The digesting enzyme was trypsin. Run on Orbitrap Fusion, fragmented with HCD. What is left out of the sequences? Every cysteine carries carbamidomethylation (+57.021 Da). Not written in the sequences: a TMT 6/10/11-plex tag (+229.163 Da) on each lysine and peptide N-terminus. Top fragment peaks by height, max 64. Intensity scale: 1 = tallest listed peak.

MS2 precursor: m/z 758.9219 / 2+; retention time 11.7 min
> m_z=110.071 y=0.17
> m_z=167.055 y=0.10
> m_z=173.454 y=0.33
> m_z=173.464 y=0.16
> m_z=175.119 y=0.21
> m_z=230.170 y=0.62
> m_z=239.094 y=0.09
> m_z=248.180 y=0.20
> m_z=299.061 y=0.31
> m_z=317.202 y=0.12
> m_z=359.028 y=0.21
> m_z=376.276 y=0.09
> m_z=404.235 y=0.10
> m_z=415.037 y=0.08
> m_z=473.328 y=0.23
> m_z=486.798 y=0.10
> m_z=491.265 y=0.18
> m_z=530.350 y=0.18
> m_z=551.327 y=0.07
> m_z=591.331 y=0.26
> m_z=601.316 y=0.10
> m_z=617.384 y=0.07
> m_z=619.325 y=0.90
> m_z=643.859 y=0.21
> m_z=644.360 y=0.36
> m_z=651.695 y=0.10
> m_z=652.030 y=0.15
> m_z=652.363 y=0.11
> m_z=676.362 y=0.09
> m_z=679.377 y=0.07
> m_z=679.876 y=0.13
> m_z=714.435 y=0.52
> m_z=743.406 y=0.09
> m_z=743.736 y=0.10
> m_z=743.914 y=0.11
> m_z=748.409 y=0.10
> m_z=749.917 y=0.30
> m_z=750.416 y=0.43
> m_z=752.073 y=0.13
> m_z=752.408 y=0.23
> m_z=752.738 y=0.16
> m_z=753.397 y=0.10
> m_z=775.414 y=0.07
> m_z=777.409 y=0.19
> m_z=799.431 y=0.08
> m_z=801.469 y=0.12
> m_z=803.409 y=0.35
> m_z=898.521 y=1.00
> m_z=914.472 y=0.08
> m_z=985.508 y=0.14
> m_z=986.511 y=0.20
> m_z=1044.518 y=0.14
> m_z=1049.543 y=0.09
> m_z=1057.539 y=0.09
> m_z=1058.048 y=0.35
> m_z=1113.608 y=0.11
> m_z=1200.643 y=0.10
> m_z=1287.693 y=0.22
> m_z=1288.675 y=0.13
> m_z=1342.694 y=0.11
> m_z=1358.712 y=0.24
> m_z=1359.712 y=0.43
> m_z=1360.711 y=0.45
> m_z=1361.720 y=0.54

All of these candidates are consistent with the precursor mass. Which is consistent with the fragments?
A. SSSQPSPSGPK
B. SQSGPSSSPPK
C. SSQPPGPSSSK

Best fit: A
Matched b and y ion counts: 15 for A, 5 for B and 5 for C.

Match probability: 0.99
Matched peaks: y7 898.521, b4 619.325, tag ion 230.170, y5 714.435, p-17(2+) 750.416, b6 803.409, p-18(2+) 749.917, a4 591.331, y2 473.328, b3 491.265, y3 530.350, b9 1044.518, y6 801.469, b1 317.202, y9 1113.608, b4-18 601.316, y10 1200.643, b2 404.235, y1 376.276, a6 775.414, y4 617.384